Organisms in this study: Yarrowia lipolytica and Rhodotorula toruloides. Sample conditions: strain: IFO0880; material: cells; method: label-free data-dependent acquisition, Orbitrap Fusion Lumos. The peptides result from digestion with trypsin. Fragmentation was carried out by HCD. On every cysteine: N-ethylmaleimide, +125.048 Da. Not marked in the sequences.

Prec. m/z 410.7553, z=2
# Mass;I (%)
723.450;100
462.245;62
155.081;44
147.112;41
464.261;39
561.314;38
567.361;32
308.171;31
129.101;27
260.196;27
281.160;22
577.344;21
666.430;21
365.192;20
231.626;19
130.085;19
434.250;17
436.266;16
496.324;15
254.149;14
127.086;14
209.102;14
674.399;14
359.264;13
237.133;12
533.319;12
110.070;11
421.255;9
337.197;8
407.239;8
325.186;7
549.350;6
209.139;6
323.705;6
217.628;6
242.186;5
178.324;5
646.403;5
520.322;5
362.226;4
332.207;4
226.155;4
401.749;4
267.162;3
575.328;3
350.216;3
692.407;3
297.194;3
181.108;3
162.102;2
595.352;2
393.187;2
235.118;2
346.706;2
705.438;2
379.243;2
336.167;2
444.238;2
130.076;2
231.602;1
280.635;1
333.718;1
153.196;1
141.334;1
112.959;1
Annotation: y1 = 147.112; y2 = 260.196; y3 = 359.264; y4 = 496.324; y5 = 567.361; y6 = 666.430; y6 2+ = 333.718; y7 = 723.450; y7 2+ = 362.226; b2 = 155.081; b3 = 254.149; b4 = 325.186; b5 = 462.245; b5 2+ = 231.626; b6 = 561.314; b6 2+ = 281.160; b7 = 674.399; y1-H2O = 129.101; y1-NH3 = 130.085; y2-H2O = 242.186; b5-H2O = 444.238; a2 = 127.086; a3 = 226.155; a4 = 297.194; a5 = 434.250; a6 = 533.319; a7 = 646.403; p-H2O 2+ = 401.749; int AH-CO = 181.108; int AH = 209.102; int HV-CO = 209.139; int HV = 237.133; int VAH = 308.171; int HVL = 350.216; int GVAH = 365.192; int VAHV = 407.239; int AHVL = 421.255; imm. H = 110.070
Candidate: PGVAHVLK, 99%
Chemical formula: C38H65N11O9 | Bonds covered: 7 of 7 | Precursor neutral mass: 819.496 Da | Termini: one end was not made by the enzyme